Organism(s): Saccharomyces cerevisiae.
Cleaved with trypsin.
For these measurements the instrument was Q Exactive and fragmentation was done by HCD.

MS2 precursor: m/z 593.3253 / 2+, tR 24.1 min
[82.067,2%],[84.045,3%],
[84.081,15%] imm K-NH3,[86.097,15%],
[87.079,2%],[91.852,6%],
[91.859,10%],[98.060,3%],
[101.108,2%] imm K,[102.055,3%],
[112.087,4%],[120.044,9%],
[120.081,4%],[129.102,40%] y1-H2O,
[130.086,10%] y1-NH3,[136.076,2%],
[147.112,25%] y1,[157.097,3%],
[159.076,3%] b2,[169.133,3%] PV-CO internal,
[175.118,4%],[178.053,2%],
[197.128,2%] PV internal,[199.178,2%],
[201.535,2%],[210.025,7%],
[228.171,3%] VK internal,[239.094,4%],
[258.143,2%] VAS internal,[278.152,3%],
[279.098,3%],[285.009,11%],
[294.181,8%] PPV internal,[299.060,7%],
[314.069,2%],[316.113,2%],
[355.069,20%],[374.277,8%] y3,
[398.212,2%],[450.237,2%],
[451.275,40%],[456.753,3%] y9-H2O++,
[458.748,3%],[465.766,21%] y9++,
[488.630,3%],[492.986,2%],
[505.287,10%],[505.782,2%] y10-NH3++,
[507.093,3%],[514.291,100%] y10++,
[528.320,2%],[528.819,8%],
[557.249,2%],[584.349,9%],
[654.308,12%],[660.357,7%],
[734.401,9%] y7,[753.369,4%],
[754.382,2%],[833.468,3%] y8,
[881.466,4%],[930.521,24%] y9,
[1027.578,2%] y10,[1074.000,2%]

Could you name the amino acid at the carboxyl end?
Lysine (K)

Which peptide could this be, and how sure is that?
ASPPVASSDVKK
How sure: very strong

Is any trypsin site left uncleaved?
Count: 1. Location: after K11.

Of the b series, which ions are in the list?
b2.

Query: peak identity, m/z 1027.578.
The m/z 1027.578 peak is y10, meaning the last 10 residues (PPVASSDVKK), charge 1+.

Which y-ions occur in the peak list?
y1, y3, y7, y8, y9 and y10.